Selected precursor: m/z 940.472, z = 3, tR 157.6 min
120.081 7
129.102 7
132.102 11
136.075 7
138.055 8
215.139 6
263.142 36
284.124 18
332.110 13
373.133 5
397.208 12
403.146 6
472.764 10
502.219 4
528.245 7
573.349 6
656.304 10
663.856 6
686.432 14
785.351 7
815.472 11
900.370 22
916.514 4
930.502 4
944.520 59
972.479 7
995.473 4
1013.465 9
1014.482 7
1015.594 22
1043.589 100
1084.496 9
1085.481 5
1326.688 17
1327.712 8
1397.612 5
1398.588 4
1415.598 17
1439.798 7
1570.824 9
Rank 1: IGRFVIEEVPGELMQEDLATDDVML, 90%
Share of listed intensity explained: 73%
Bond coverage: 10 of 24
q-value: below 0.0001
Measured neutral mass: 2818.394 Da
Specificity: one end was not made by the enzyme
Annotation: b9 at 1043.589; b8 at 944.520; y2 at 263.142; a9 at 1015.594; PGE internal at 284.124; b12 at 1326.688; b6 at 686.432; TDD internal at 332.110; PGEL internal at 397.208; y1 at 132.102; b7 at 815.472; PGELMQ internal at 656.304; b8^2+ at 472.764; b14 at 1570.824; b13 at 1439.798; PGELM internal at 528.245; F immonium at 120.081; b5 at 573.349; ATDD internal at 403.146; b12^2+ at 663.856; QED internal at 373.133

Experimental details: The material is from Homo sapiens. The proteins underwent trypsin digestion. Instrument and fragmentation method: LTQ Orbitrap Elite, HCD.